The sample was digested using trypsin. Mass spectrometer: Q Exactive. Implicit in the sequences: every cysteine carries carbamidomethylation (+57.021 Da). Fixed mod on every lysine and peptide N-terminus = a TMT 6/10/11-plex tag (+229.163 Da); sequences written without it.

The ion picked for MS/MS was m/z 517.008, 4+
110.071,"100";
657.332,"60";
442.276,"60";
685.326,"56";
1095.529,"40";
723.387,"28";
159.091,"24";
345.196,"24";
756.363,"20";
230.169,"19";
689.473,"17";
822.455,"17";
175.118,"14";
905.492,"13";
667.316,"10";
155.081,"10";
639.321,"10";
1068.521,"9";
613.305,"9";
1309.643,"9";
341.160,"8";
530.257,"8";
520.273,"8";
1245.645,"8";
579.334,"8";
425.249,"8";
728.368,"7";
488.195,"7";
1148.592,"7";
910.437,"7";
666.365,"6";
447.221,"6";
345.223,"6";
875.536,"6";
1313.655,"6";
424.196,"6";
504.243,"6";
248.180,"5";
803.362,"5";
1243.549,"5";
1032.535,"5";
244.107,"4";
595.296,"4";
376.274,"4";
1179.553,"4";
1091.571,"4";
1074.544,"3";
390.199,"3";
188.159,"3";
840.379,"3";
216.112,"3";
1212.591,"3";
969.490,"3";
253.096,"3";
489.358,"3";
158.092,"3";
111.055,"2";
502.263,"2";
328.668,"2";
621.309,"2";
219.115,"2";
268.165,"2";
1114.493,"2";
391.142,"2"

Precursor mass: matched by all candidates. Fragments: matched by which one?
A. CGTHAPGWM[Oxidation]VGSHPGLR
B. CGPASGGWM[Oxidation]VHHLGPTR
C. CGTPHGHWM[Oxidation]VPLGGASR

A. Matching the b and y ions to the spectrum gives 16 for A, 3 for B and 3 for C.

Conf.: 99%
Identified fragments:
mz,ion
110.07,Imm-H
657.33,a4
442.28,y4
685.33,b4
723.39,y7
159.09,Imm-W
756.36,b5
230.17,cleaved tag
822.46,y8
175.12,y1
905.49,y9-CH4SO
667.32,b4-H2O
155.08,internal PG
1309.64,y12
341.16,internal PGW
530.26,b3-H2O
520.27,a3
1245.65,y12-CH4SO
579.33,y5
425.25,y4-NH3
728.37,a5
488.20,internal PGWM[Oxidation]
1148.59,y11-CH4SO
910.44,b7
666.37,y6
447.22,b2
345.22,y3
803.36,b13-H2O^2+
1243.55,b9
244.11,internal GW
1179.55,b9-CH4SO
1091.57,y10-CH4SO
390.20,b1
216.11,internal GW-CO
1212.59,y11
969.49,y9
158.09,y1-NH3
268.17,internal PGL
391.14,internal GWM[Oxidation]